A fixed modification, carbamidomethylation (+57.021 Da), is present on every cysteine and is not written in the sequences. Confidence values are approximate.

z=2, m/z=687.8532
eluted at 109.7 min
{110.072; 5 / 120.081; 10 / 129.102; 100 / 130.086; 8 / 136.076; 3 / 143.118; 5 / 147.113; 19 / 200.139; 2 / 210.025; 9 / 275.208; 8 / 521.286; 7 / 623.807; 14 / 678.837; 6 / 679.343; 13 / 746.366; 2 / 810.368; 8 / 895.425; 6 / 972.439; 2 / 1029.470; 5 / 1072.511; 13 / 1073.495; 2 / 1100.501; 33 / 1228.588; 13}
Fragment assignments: 147.113 -> y1 +K, 275.208 -> y2 +K, 521.286 -> y9(2+), 972.439 -> b8, 1029.470 -> b9 +G, 1100.501 -> b10 +A, 1228.588 -> b11 +K, 129.102 -> y1-H2O, 130.086 -> y1-NH3, 679.343 -> precursor-NH3(2+), 200.139 -> internal AK, 120.081 -> imm(F)
Sequence: FADRFGMFGAKK
P(correct): 0.90
Mods: none | Elemental formula: C64H95N17O15S | Explained intensity: 76% | Backbone bonds with an ion: 5 of 11 | Protein's organism: Pseudomonas putida | Measured neutral mass: 1373.692 Da

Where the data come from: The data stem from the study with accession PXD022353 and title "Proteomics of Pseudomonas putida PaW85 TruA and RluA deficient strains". Origin (species): Pseudomonas putida KT2440. The sample: strain: PaW85 (KT2440 isogenic); material: whole cells; genotype: rluA deletion; medium: M9 glucose + casamino acids; time: mid-log phase. Enzyme used for proteolysis: trypsin. Spectrometer: LTQ Orbitrap XL.